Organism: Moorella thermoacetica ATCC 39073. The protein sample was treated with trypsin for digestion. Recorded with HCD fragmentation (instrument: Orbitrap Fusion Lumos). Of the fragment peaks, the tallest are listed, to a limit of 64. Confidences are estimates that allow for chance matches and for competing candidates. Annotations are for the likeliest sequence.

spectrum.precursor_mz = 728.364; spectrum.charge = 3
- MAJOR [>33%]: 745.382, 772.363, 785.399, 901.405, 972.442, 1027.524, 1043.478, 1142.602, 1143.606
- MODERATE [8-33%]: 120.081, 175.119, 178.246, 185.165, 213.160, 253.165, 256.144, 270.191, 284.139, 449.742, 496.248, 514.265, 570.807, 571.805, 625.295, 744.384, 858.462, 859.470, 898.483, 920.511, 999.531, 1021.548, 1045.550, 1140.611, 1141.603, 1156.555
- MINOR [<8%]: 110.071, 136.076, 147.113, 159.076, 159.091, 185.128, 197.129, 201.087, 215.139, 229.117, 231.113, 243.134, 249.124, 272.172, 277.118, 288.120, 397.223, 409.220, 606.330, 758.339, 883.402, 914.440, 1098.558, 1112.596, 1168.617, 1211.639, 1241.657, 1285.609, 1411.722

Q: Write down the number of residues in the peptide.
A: Peptide length = 19 residues.

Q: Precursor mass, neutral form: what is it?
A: 2182.070 Da = 3 × (m/z − 1.00728).

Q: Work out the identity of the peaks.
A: {"175.12": "y1", "409.22": "y3", "496.25": "y4", "625.30": "y5", "772.36": "y6", "901.41": "y7", "972.44": "y8", "1043.48": "y9", "1156.56": "y10", "1285.61": "y11", "270.19": "b2", "785.40": "b7", "898.48": "b8", "449.74": "b8(2+)", "1027.52": "b9", "514.27": "b9(2+)", "1140.61": "b10", "570.81": "b10(2+)", "1211.64": "b11", "606.33": "b11(2+)", "1411.72": "b13", "883.40": "y7-H2O", "253.17": "b2-NH3", "999.53": "a9", "185.13": "int. IA", "201.09": "int. AE", "215.14": "int. EL-CO", "243.13": "int. EL", "249.12": "int. EF-CO", "277.12": "int. EF", "120.08": "imm(F)", "136.08": "imm(Y)"}

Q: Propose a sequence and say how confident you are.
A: IRPGMTELEIAAEFESYAR (99%)